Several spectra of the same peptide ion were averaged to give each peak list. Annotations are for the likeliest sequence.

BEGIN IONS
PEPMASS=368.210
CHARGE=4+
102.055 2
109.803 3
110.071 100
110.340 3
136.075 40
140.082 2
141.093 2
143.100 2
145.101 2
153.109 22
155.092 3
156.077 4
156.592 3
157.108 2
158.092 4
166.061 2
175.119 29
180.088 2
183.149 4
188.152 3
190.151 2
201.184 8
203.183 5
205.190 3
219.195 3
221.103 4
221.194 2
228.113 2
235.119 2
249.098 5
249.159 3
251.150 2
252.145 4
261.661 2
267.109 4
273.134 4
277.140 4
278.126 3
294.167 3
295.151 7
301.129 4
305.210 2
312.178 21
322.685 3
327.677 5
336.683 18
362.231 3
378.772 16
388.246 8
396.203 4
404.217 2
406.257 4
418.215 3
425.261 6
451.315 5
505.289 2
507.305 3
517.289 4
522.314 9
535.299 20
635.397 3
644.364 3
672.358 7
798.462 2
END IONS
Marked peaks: y1+ (175.12); y2+ (312.18); y2++ (156.59); y3+ (425.26); y4+ (522.31); y4++ (261.66); y5+ (635.40); y6+ (798.46); b1+ (406.26); b2+ (535.30); b3+ (672.36); b3++ (336.68); b4++ (418.22); y1-H2O+ (157.11); y1-NH3+ (158.09); y2-H2O+ (294.17); y2-NH3+ (295.15); y4-NH3+ (505.29); b2-H2O+ (517.29); b3-H2O++ (327.68); a2+ (507.31); a3+ (644.36); internal EH-H2O (249.10); internal IH (251.15); internal EH (267.11); internal HY-CO (273.13); internal HY (301.13); imm(E) (102.06); imm(H) (110.07); imm(Y) (136.08); cleaved tag (305.21)
Peptide: (itraq8)-TEHYLPIHR, 99%
Molecular formula: C60[13C]7H104N19[15N]O17
Calculated mass: 1468.8094 Da

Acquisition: The sample analysed here came from Arabidopsis thaliana. Frag. method: HCD.